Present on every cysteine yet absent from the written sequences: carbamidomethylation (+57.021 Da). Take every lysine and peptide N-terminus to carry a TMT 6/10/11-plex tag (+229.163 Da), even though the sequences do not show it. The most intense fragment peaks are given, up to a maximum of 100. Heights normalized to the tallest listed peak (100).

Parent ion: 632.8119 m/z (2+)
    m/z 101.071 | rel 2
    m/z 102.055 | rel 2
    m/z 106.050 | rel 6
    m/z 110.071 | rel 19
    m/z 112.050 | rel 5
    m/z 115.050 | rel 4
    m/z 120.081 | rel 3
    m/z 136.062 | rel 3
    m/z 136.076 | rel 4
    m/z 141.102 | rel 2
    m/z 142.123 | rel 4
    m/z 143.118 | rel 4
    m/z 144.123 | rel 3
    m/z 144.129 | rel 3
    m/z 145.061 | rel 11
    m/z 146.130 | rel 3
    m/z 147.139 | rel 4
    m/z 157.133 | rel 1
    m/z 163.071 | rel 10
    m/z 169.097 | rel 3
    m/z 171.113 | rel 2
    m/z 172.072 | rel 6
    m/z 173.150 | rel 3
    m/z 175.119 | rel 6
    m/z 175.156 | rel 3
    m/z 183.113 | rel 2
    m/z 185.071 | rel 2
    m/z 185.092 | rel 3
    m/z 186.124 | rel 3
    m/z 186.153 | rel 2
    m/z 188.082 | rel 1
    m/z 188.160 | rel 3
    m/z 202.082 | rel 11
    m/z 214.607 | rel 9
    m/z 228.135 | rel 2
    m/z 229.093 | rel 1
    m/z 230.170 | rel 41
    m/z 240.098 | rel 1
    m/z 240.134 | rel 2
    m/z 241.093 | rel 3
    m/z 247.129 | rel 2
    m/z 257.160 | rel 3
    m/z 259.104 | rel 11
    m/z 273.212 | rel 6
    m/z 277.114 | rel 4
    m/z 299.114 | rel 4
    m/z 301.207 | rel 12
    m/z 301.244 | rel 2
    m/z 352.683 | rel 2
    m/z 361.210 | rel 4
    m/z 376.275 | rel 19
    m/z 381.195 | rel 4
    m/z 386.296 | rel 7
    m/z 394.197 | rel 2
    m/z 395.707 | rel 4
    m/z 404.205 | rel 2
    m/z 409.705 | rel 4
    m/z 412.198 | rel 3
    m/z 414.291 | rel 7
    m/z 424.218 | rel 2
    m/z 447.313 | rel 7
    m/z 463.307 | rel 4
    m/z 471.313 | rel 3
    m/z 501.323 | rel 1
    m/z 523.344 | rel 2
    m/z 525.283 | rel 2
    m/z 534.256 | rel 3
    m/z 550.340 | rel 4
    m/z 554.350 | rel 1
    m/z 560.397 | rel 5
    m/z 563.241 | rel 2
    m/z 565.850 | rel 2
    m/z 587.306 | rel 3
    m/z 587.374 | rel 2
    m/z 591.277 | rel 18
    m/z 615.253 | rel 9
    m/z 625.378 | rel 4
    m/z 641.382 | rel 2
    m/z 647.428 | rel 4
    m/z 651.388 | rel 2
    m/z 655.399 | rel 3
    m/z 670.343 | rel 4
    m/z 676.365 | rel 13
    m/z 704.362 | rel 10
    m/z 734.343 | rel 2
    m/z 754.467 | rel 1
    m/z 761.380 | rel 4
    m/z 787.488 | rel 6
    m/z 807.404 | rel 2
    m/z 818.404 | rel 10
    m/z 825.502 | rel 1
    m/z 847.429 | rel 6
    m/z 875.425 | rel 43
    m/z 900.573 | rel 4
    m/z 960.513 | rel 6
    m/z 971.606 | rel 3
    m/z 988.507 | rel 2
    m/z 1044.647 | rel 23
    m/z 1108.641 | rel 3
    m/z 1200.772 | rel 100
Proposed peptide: GSCGIGGGIGGGS
Conf.: 0.99
Mods: only the fixed ones
Formula: C47[13C]4H86N15[15N]O19S
Calculated monoisotopic mass: 1263.6080 Da
Precursor mass error: +1.0 ppm
Cleavages seen: 9 of 12
Measured neutral mass: 1263.609 Da
Cleavage: one end was not made by the enzyme
Fragment matches: 106.050 (y1), 145.061 (y2-H2O), 163.071 (y2), 172.072 (internal GGG), 202.082 (y3-H2O), 228.135 (internal GIG), 230.170 (whole tag), 259.104 (y4-H2O), 277.114 (y4), 534.256 (b3), 591.277 (b4), 676.365 (a5), 704.362 (b5), 761.380 (b6), 818.404 (b7), 847.429 (a8), 875.425 (b8), 960.513 (a9), 988.507 (b9)

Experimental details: Organism of origin: Homo sapiens. The sample: material: esophageal biopsy; multiplexed: Barrett's esophagus, paired adjacent normal and non-Barrett's control biopsies. The sample was digested using trypsin. The peptides were measured on Q Exactive HF-X. Charge deconvolution was applied to those fragments whose charge was readable.